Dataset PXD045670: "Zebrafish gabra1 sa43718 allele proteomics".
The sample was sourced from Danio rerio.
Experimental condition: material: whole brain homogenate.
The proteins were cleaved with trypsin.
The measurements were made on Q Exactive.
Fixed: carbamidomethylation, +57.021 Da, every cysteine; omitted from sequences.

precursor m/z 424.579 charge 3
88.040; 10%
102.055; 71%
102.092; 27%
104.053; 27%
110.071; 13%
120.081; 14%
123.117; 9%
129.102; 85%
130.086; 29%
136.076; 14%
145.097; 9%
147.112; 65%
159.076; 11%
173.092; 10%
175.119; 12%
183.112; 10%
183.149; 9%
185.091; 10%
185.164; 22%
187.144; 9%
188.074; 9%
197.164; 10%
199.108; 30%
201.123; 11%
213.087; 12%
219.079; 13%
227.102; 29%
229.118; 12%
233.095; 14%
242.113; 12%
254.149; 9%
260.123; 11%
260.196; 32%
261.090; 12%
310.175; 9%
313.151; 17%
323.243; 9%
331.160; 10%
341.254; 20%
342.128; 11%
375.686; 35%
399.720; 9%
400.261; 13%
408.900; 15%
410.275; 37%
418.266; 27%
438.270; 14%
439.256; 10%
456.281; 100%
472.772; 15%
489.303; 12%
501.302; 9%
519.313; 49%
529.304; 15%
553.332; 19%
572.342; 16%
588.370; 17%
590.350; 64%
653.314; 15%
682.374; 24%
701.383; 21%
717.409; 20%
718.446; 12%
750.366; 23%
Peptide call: KVLDPEATGTIK - firm, 99%
Modified residues: none
Theoretical neutral mass: 1270.7133 Da
Intensity explained: 64%
Bond coverage: 8 of 11
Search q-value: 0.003
Protein match: Myosin regulatory light chain 2, skeletal muscle isoform B (mylpfb, Q66I73)
Taxon: Danio rerio
Specificity: one end was not made by the enzyme
Order taken from the database: K1-L3, G9-T10
Peak labels: [(456.28, "b4"), (129.10, "y1-H2O"), (102.06, "imm E"), (147.11, "y1"), (590.35, "y6"), (519.31, "y5"), (260.20, "y2"), (199.11, "int PE-CO"), (227.10, "int PE"), (130.09, "y1-NH3"), (418.27, "y4"), (682.37, "b6"), (701.38, "y7-H2O"), (341.25, "b3"), (553.33, "b5"), (572.34, "y6-H2O"), (438.27, "b4-H2O"), (242.11, "int TGT-H2O"), (213.09, "int DP"), (229.12, "int LD"), (201.12, "y4-NH3++"), (260.12, "int TGT"), (342.13, "int DPE"), (159.08, "int TG"), (439.26, "b4-NH3"), (88.04, "imm D"), (185.09, "int DP-CO"), (331.16, "int ATGT"), (173.09, "int AT"), (323.24, "b3-H2O"), (145.10, "int AT-CO"), (501.30, "y5-H2O"), (399.72, "y8-H2O++")]